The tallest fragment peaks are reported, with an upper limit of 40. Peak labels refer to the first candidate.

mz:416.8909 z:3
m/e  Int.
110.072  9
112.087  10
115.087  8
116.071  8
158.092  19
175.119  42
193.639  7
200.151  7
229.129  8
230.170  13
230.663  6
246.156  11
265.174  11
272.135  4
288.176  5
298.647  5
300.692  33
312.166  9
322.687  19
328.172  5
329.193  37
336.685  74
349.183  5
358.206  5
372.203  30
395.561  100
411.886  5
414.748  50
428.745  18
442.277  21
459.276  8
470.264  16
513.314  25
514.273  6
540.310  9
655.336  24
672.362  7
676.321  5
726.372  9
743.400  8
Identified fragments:
- 175.119: y1
- 246.156: y2
- 193.639: b1(2+)
- 672.362: b4
- 336.685: b4(2+)
- 743.400: b5
- 372.203: b5(2+)
- 428.745: b6(2+)
- 158.092: y1-17
- 229.129: y2-17
- 329.193: y3-64
- 442.277: y4-64
- 513.314: y5-64
- 540.310: b3-17
- 655.336: b4-17
- 328.172: b4-17(2+)
- 726.372: b5-17
- 395.561: precursor-64(3+)
- 112.087: Imm-R-17
- 230.170: whole tag
Assignment: [TMT6plex]-RGNDAIM[Oxidation]AR (0.99)
Chemical formula: C47[13C]4H90N17[15N]O16S | Intensity explained: 68% | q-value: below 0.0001 | Protein: Cytoplasmic aconitate hydratase (ACO1, A0A9L0STE1) | Position in protein: 830-838 | Order taken from the database: G2-D4

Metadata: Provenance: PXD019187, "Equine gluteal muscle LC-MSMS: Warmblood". Taxonomy: Equus caballus. The sample: strain: Warmblood; material: gluteus medius muscle; mixed groups: myofibrillar myopathy and control horses in one TMT10 set; extract: RIPA buffer protein extract, tryptic peptides. Enzymatic digestion was performed using trypsin. Acquisition was done on Q Exactive HF.